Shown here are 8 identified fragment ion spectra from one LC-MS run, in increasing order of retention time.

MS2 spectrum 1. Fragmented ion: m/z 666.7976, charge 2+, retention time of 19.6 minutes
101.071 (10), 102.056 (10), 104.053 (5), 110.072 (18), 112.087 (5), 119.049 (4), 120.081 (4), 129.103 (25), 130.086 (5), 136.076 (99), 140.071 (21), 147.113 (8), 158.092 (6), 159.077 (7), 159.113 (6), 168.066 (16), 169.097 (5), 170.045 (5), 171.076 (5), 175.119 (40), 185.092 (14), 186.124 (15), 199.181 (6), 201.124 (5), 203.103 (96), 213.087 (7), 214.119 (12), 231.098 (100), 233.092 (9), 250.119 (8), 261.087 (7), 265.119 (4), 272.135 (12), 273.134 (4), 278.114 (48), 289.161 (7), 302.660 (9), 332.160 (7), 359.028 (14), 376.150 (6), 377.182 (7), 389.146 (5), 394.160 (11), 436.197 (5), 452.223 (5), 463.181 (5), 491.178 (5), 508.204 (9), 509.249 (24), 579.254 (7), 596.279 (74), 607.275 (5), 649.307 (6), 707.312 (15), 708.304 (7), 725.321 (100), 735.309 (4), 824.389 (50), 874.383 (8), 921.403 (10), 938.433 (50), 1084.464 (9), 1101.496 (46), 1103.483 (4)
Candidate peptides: {"TEYNVESGYNR isolated at M+1": 0.99}
Protein: Voltage dependent anion channel protein 2 (EmuJ_000297500, A0A068Y073) | Neutral mass: 1331.581 Da (M+1 peak)
Explained peaks: 231.098 = b2 | 725.321 = y6 | 136.076 = imm. Y | 203.103 = a2 | 596.279 = y5 | 938.433 = y8 | 824.389 = y7 | 278.114 = int(YN) | 1101.496 = y9 | 175.119 = y1 | 509.249 = y4 | 186.124 = int(NV-CO) | 707.312 = y6-H2O | 272.135 = y2-NH3 | 214.119 = int(NV) | 394.160 = b3 | 921.403 = y8-NH3 | 102.056 = imm. E | 508.204 = b4 | 1084.464 = y9-NH3 | 250.119 = int(YN-CO) | 289.161 = y2 | 579.254 = y5-NH3 | 213.087 = b2-H2O | 377.182 = int(YNV) | 376.150 = b3-H2O | 158.092 = y1-NH3 | 112.087 = imm. R-NH3 | 491.178 = b4-NH3 | 452.223 = y3 | 607.275 = b5

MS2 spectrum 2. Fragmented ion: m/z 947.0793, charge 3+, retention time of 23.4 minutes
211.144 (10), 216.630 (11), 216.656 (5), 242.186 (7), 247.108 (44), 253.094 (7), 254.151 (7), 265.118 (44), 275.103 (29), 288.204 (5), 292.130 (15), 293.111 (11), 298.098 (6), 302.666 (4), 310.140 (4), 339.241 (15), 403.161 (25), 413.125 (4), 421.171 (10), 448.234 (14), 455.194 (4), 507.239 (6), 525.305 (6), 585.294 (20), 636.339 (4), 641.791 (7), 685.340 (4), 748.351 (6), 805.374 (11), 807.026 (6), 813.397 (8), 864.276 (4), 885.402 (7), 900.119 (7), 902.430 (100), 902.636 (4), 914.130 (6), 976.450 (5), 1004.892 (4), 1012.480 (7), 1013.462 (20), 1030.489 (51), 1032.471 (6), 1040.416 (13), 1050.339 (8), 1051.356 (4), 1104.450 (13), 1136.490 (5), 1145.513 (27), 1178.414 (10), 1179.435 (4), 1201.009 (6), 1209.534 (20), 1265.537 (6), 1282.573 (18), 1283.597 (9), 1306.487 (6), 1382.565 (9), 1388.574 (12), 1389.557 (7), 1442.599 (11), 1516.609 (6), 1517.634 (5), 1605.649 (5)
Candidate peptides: {"EYQPLKADC[Carbamidomethyl]QYC[Carbamidomethyl]HDQPGYHC[Carbamidomethyl]IR isolated at M+1": 0.99}
Protein: Retinaldehyde binding protein (EmuJ_001146700, A0A068YGH9) | Neutral mass: 2838.216 Da (M+1 peak)
Explained peaks: 902.430 = y7 | 1030.489 = y8 | 265.118 = a2 | 275.103 = b2-H2O | 1145.513 = y9 | 403.161 = b3-H2O | 1209.534 = y19(2+) | 585.294 = y4 | 1013.462 = y8-NH3 | 1282.573 = y10 | 339.241 = int(PLK) | 292.130 = int(YQ) | 448.234 = y3 | 1040.416 = y16(2+) | 1104.450 = y17(2+) | 293.111 = b2 | 805.374 = y6 | 1442.599 = y11 | 211.144 = int(PL) | 421.171 = b3 | 641.791 = y10(2+) | 242.186 = int(LK) | 253.094 = int(HD) | 885.402 = y7-NH3 | 507.239 = y8-NH3(2+) | 525.305 = int(PLKAD) | 748.351 = y5 | 298.098 = int(C[Carbamidomethyl]H) | 1265.537 = y10-NH3 | 1201.009 = y19-NH3(2+) | 288.204 = y2 | 1605.649 = y12 | 1004.892 = y15(2+) | 413.125 = int(C[Carbamidomethyl]HD)

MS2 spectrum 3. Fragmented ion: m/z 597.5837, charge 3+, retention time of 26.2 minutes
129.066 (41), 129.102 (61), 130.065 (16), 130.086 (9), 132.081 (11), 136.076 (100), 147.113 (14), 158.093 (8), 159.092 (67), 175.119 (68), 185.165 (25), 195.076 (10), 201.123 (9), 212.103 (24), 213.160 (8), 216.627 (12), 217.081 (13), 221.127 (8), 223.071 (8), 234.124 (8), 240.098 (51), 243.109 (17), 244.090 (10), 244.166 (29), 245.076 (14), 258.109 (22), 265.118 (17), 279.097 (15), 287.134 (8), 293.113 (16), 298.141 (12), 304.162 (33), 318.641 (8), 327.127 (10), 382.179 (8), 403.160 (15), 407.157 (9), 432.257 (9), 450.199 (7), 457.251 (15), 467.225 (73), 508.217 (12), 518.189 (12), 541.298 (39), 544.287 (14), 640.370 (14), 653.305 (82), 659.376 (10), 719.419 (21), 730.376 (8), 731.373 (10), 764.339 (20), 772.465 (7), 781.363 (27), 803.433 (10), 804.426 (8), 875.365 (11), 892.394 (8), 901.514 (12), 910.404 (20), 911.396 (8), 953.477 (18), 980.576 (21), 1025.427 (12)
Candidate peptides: {"EQYDQTDEQWYER isolated at M+1": 0.99}
Protein: Antigen II/3 (elp, Q05768) | Neutral mass: 1789.729 Da (M+1 peak)
Explained peaks: 136.076 = imm. Y | 653.305 = y4 | 467.225 = y3 | 175.119 = y1 | 159.092 = imm. W | 240.098 = b2-H2O | 304.162 = y2 | 781.363 = y5 | 258.109 = b2 | 764.339 = y5-NH3 | 910.404 = y6 | 265.118 = int(YE-CO) | 293.113 = int(YE) | 279.097 = int(YD) | 403.160 = b3-H2O | 245.076 = int(DE) | 217.081 = int(TD) | 518.189 = b4-H2O | 1025.427 = y7 | 407.157 = int(QYD) | 382.179 = y5-H2O(2+) | 892.394 = y6-H2O | 318.641 = y4-NH3(2+) | 287.134 = y2-NH3 | 158.093 = y1-NH3 | 450.199 = y3-NH3

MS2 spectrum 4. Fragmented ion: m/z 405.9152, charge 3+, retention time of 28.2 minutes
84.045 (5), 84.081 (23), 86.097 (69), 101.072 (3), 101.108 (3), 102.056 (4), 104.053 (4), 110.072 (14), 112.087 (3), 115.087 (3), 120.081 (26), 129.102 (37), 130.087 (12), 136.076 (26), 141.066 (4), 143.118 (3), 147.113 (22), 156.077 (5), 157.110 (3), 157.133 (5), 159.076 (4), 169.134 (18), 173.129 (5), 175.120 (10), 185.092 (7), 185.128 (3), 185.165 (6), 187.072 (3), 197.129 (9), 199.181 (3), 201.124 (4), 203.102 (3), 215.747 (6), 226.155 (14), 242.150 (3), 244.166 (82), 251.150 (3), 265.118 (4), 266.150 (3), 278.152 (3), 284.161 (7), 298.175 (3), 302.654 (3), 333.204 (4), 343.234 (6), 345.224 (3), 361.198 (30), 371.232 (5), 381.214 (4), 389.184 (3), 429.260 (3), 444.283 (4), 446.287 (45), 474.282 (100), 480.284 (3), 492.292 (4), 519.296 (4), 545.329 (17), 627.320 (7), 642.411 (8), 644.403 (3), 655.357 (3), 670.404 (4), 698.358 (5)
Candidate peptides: {"RFGLPVTTVPK isolated at M+1": 0.99}
Protein: SAP (EmuJ_000294500, A0A068XT16) | Neutral mass: 1214.724 Da (M+1 peak)
Explained peaks: 474.282 = b4 | 244.166 = y2 | 86.097 = imm. L/I | 446.287 = a4 | 129.102 = y1-H2O | 361.198 = b3 | 120.081 = imm. F | 84.081 = imm. K-NH3 | 147.113 = y1 | 169.134 = int(PV-CO) | 545.329 = y5 | 226.155 = y2-H2O | 130.087 = y1-NH3 | 197.129 = int(PV) | 642.411 = a6 | 185.092 = int(TT-H2O) | 343.234 = y3 | 173.129 = int(VT-CO) | 371.232 = y7(2+) | 670.404 = b6 | 333.204 = a3 | 444.283 = y4 | 201.124 = int(VT) | 644.403 = y6 | 298.175 = int(PVT) | 101.108 = imm. K | 203.102 = int(TT) | 112.087 = imm. R-NH3

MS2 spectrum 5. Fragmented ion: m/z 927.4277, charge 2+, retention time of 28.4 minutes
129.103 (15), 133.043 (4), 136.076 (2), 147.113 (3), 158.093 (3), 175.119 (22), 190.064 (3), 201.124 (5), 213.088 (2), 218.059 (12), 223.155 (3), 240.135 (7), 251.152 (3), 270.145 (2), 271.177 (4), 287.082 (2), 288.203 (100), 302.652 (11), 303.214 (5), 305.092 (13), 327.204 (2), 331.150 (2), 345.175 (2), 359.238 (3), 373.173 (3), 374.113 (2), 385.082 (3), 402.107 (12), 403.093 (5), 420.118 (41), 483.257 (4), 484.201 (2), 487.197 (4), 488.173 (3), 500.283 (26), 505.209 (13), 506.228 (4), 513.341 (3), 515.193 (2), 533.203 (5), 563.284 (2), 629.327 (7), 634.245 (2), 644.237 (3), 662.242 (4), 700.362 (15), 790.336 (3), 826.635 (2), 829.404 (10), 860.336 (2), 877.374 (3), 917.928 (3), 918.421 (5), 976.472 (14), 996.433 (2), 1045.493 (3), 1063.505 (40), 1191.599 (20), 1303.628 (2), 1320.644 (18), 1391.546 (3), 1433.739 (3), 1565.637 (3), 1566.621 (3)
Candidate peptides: {"C[Carbamidomethyl]GSDIEKSFEAEPDLR isolated at M+1": 0.99}
Protein: Alpha tocopherol transfer protein (EmuJ_000757800, U6HVU4) | Neutral mass: 1852.841 Da (M+1 peak)
Explained peaks: 288.203 = y2 | 420.118 = b4 | 1063.505 = y9 | 500.283 = y4 | 175.119 = y1 | 1191.599 = y10 | 1320.644 = y11 | 700.362 = y6 | 976.472 = y8 | 305.092 = b3 | 505.209 = a5 | 218.059 = b2 | 402.107 = b4-H2O | 829.404 = y7 | 629.327 = y5 | 533.203 = b5 | 662.242 = b6 | 271.177 = y2-NH3 | 483.257 = y4-NH3 | 133.043 = a1 | 877.374 = b8 | 1565.637 = b14 | 1433.739 = y12 | 790.336 = b7 | 644.237 = b6-H2O | 1045.493 = y9-H2O | 190.064 = a2 | 373.173 = int(GSDI) | 158.093 = y1-NH3 | 345.175 = int(EKS) | 515.193 = b5-H2O | 287.082 = b3-H2O | 213.088 = int(PD)

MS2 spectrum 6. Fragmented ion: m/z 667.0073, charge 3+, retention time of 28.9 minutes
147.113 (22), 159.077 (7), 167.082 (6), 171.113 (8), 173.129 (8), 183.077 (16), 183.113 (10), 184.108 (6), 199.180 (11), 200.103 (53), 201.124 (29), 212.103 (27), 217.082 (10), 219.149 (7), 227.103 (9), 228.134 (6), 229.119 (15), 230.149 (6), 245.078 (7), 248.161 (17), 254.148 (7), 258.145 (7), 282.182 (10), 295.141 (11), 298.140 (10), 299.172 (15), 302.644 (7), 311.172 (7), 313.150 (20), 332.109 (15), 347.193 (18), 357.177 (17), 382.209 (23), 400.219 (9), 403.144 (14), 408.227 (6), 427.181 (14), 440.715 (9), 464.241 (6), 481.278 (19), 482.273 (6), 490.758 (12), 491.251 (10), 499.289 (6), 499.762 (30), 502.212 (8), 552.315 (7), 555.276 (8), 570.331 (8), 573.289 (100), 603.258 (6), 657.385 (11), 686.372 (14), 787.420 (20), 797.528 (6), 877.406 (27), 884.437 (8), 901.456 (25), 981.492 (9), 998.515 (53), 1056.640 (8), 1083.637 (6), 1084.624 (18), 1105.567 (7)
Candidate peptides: {"AQVTVASEDVPNTLPEAEK isolated at M+1": 0.99}
Protein: Spectrin beta chain (EmuJ_000849000, A0A068YF82) | Neutral mass: 1998.000 Da (M+1 peak)
Explained peaks: 573.289 = y5 | 998.515 = y9 | 200.103 = b2 | 499.762 = y9(2+) | 201.124 = int(VT) | 212.103 = int(PN) | 901.456 = y8 | 382.209 = b4-H2O | 147.113 = y1 | 787.420 = y7 | 313.150 = int(PNT) | 481.278 = b5-H2O | 347.193 = y3 | 183.077 = b2-NH3 | 332.109 = int(SED) | 299.172 = b3 | 403.144 = int(ASED) | 686.372 = y6 | 427.181 = int(PEAE) | 490.758 = y9-H2O(2+) | 295.141 = int(PNT-H2O) | 217.082 = int(SE) | 298.140 = int(PEA) | 491.251 = y9-NH3(2+) | 183.113 = int(VT-H2O) | 227.103 = int(PE) | 400.219 = b4 | 981.492 = y9-NH3 | 555.276 = y5-H2O | 173.129 = int(VT-CO) | 171.113 = int(VA) | 884.437 = y8-NH3 | 258.145 = y2-H2O | 311.172 = int(VPN) | 159.077 = int(AS) | 552.315 = b6-H2O | 245.078 = int(ED) | 499.289 = b5 | 228.134 = int(QV) | 184.108 = int(PN-CO)

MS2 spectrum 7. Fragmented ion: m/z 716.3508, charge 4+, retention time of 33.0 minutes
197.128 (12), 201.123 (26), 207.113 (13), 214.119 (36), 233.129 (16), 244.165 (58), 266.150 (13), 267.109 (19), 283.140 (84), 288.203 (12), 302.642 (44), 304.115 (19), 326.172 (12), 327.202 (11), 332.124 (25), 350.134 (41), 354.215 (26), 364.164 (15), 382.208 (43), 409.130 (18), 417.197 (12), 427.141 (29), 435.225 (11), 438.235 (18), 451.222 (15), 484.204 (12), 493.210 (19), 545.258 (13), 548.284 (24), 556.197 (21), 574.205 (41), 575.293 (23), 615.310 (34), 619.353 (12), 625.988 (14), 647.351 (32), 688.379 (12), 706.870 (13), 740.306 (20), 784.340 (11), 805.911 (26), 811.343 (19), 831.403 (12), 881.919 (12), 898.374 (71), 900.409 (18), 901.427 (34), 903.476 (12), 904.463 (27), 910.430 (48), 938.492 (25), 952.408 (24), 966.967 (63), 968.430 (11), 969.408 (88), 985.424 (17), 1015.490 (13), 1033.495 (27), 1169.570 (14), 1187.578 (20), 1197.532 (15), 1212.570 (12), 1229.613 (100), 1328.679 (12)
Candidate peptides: {"EHC[Carbamidomethyl]FPLNSPPAPGQVPVESELHGYAK isolated at M+2": 0.99}
Protein: non-specific serine/threonine protein kinase (EmuJ_000971600, A0A068YIA4) | Neutral mass: 2861.374 Da (M+2 peak)
Explained peaks: 1229.613 = y11 | 283.140 = int(PGQ) | 898.374 = b7 | 382.208 = int(PGQV) | 574.205 = b4 | 615.310 = y11(2+) | 427.141 = b3 | 1033.495 = y9 | 904.463 = y8 | 201.123 = y2-NH3 | 805.911 = y15(2+) | 938.492 = y18(2+) | 548.284 = int(PPAPGQ) | 575.293 = y5 | 556.197 = b4-H2O | 267.109 = b2 | 493.210 = b8(2+) | 438.235 = y4 | 409.130 = b3-H2O | 985.424 = b8 | 625.988 = y18(3+) | 266.150 = int(PPA) | 1015.490 = y9-H2O | 484.204 = b8-H2O(2+) | 1212.570 = y11-NH3 | 1328.679 = y12 | 688.379 = y6 | 326.172 = int(PVE) | 784.340 = b6

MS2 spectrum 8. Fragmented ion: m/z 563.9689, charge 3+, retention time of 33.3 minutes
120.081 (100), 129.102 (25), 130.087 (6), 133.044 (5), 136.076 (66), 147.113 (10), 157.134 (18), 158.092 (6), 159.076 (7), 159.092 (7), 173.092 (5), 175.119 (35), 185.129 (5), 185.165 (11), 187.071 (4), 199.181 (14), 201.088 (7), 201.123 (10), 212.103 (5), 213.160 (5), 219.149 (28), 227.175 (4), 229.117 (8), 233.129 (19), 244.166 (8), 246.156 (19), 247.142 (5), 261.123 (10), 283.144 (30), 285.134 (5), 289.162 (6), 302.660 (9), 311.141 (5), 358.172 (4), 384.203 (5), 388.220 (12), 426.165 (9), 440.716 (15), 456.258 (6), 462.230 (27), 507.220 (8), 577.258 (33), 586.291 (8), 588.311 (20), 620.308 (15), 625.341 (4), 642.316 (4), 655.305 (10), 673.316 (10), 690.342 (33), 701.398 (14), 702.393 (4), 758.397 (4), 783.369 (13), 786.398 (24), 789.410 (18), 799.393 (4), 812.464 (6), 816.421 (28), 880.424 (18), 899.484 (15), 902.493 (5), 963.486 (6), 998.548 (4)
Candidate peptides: {"KGGDEVSLLVLDSEAR isolated at M+2": 0.99}
Neutral mass: 1688.885 Da (M+2 peak)
Explained peaks: 175.119 = y1 | 577.258 = y5 | 690.342 = y6 | 462.230 = y4 | 786.398 = b8 | 246.156 = y2 | 789.410 = y7 | 899.484 = b9 | 655.305 = b7-H2O | 673.316 = b7 | 158.092 = y1-NH3 | 285.134 = b6-NH3(2+) | 902.493 = y8 | 998.548 = b10 | 358.172 = b4

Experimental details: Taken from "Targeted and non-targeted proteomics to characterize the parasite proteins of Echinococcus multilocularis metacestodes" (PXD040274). Organism of origin: Echinococcus multilocularis. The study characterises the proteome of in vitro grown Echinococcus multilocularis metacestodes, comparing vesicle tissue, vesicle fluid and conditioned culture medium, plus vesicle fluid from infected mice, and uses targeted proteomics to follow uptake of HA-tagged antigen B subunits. Recorded for this sample: material: metacestode vesicle tissue; method: nanoLC C18, Q Exactive, data-dependent label-free. Enzyme used for proteolysis: trypsin. Dissociation method: HCD.